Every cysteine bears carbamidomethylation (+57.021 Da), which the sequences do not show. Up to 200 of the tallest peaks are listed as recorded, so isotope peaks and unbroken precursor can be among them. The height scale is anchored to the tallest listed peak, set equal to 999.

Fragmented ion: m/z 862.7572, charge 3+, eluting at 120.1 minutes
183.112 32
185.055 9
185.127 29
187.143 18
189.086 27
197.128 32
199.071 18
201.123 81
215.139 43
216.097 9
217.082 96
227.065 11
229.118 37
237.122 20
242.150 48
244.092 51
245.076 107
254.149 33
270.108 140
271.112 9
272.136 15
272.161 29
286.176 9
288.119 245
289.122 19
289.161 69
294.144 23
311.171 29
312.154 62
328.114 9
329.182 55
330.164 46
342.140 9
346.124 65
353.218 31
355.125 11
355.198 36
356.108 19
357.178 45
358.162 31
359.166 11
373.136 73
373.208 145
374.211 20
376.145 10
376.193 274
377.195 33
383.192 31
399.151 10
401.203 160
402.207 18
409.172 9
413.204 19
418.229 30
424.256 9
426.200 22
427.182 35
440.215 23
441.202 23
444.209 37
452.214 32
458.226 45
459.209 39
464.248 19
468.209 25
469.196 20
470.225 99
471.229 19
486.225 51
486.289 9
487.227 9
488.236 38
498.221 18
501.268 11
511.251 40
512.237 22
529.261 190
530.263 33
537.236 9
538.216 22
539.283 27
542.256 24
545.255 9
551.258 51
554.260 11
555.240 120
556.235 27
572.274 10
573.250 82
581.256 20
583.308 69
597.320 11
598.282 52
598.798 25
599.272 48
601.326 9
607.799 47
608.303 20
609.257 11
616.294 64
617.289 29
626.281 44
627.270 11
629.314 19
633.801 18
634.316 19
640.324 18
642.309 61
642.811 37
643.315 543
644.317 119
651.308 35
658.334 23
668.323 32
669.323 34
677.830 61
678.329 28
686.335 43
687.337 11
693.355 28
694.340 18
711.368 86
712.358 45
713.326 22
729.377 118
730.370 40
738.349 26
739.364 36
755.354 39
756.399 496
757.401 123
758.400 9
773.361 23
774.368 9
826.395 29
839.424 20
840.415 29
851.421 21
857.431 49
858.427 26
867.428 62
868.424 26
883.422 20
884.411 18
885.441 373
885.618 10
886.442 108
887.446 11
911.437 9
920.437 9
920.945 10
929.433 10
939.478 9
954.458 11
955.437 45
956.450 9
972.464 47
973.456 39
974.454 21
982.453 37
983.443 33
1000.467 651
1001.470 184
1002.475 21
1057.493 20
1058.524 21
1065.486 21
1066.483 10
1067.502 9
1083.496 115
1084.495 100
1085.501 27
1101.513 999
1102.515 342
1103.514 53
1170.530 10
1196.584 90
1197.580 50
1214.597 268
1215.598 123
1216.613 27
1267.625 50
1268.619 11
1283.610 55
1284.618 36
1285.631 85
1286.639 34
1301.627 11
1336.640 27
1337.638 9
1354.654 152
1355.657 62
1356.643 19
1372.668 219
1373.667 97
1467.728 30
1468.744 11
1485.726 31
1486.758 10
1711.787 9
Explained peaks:
  289.161 y2
  376.193 y3
  643.315 y6
  756.399 y7
  885.441 y8
  1000.467 y9
  551.258 y10^2
  607.799 y11^2
  1285.631 y12
  288.119 b3
  401.203 b4
  529.261 b5
  616.294 b6
  729.377 b7
  857.431 b8
  972.464 b9
  1101.513 b10
  1214.597 b11
  1301.627 b12
  1372.668 b13
  272.136 y2-17
  867.428 y8-18
  982.453 y9-18
  983.443 y9-17
  542.256 y10-18^2
  598.798 y11-18^2
  1267.625 y12-18
  634.316 y12-18^2
  677.830 y13-18^2
  920.437 y17-18^2
  270.108 b3-18
  383.192 b4-18
  511.251 b5-18
  512.237 b5-17
  598.282 b6-18
  599.272 b6-17
  711.368 b7-18
  839.424 b8-18
  840.415 b8-17
  954.458 b9-18
  955.437 b9-17
  1083.496 b10-18
  1196.584 b11-18
  1283.610 b12-18
  1354.654 b13-18
  1467.728 b14-18
  373.208 a4
  501.268 a5
  183.112 internal SI-18
  185.127 internal AL
  187.143 internal LT-28
  189.086 internal TD-28
  197.128 internal LT-18
  199.071 internal TD-18
  201.123 internal SI
  215.139 internal LT
  216.097 internal QS
  217.082 internal TD
  227.065 internal DE-18
  229.118 internal DL
  242.150 internal LQ
  244.092 internal QD
  245.076 internal DE
  254.149 internal ISA-18
  272.161 internal ISA
  286.176 internal ALT
  311.171 internal LQS-18
  312.154 internal TDL-18
  328.114 internal TDE-18
  329.182 internal LQS
  330.164 internal TDL
  346.124 internal TDE
  355.125 internal QDE-18
  357.178 internal DLQ
  358.162 internal DEI
  373.136 internal QDE
  444.209 internal DLQS
  458.226 internal TDLQ
  459.209 internal LTDE
  271.112 b3-18 13C
  289.122 b3 13C
  359.166 internal DEI 13C
  374.211 a4 13C
  377.195 y3 13C
  402.207 b4 13C
  530.263 b5 13C
  608.303 y11^2 13C
  644.317 y6 13C
  678.329 y13-18^2 13C
  757.401 y7 13C
  758.400 y7 13C2
  858.427 b8 13C
  868.424 y8-18 13C
  886.442 y8 13C
  887.446 y8 13C2
  920.945 y17-18^2 13C
  1001.470 y9 13C
  1002.475 y9 13C2
  1084.495 b10-18 13C
  1085.501 b10-18 13C2
  1102.515 b10 13C
  1103.514 b10 13C2
  1197.580 b11-18 13C
  1215.598 b11 13C
  1268.619 y12-18 13C
  1284.618 b12-18 13C
  1286.639 y12 13C
  1355.657 b13-18 13C
  1373.667 b13 13C
Rank 1: ATDLQSIQDEISALTDEID(-18.01)GISNR, fairly high, 85% or anything else, very low, 15%
Calculated monoisotopic mass: 2585.2457 Da
Precursor error: +1.6 ppm
Measured neutral mass: 2585.250 Da

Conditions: Species in the dataset: Escherichia coli and Bacillus subtilis subsp. subtilis 6051-HGW. Sample conditions: strain: ATCC 6051; material: cells; medium: Bacillus minimal medium with glucose; treatment: glucose-2-13C labeling; dose: 0% 13C2 glucose (natural abundance). Proteolysis was carried out with trypsin. How were the spectra acquired? On Q Exactive Plus, using HCD.